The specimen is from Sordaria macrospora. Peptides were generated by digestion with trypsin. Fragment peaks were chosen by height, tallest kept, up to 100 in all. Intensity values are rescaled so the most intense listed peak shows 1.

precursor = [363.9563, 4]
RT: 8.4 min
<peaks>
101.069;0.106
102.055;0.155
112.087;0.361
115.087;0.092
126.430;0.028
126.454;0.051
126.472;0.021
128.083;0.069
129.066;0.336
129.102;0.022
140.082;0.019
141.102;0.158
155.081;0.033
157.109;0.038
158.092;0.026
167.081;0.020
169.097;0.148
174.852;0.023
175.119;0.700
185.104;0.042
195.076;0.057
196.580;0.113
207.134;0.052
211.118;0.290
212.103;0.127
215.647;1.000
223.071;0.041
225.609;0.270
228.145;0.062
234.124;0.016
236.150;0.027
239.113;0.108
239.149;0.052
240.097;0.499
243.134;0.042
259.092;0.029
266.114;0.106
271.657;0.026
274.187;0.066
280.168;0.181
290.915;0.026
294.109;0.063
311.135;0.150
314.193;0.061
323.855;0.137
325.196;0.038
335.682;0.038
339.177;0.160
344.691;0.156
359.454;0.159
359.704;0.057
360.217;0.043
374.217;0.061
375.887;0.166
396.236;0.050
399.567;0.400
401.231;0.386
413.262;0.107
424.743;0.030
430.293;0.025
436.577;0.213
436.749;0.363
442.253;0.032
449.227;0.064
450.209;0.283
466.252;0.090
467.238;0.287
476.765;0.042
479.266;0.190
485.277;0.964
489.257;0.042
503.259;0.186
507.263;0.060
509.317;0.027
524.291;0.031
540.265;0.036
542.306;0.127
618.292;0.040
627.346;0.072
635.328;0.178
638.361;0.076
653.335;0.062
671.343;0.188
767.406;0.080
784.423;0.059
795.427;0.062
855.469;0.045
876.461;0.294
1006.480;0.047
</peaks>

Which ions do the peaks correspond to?
y1 +R 175.119, y3 +VR 430.293, y3^2 215.647, y4^2 +E 280.168, y5^2 +E 344.691, y6^2 +L 401.231, y7^2 +A 436.749, y8^2 +P 485.277, y8^3 323.855, y9^3 +R 375.887, y10^3 +A 399.567, y11^3 +Q 442.253, y1-H2O 157.109, y1-NH3 158.092, y2-NH3 314.193, y3-NH3 413.262, y3-NH3^2 207.134, y4-NH3 542.306, y4-NH3^2 271.657, y5-NH3 671.343, y5-H2O^2 335.682, y6-NH3 784.423, y7-NH3 855.469, y8-NH3^2 476.765, b2-H2O 239.113, b2-NH3 240.097, b3-NH3 311.135, b4-H2O 466.252, b4-NH3 467.238, b4-NH3^2 234.124, b6-NH3 635.328, b7-H2O^2 374.217, b8-H2O 876.461, b9-H2O^2 503.259, a1 101.069, p-H2O^4 359.454, p-NH3^4 359.704, internal PA-CO 141.102, internal PA 169.097, internal AR 228.145, internal LE 243.134, internal EE 259.092, internal ARP 325.196, internal ARPA 396.236, internal PALEE 540.265, imm E 102.055, imm R-NH3 112.087

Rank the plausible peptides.
QQARPALEEVRR 99%

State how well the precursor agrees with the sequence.
Since the calculated m/z is 363.9562, the error works out to +0.3 ppm.

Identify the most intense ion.
At m/z 215.647 the ion is y3^2, which denotes the last 3 residues (VRR), charge 2+.

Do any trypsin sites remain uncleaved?
Yes; the enzyme missed 1, after R11.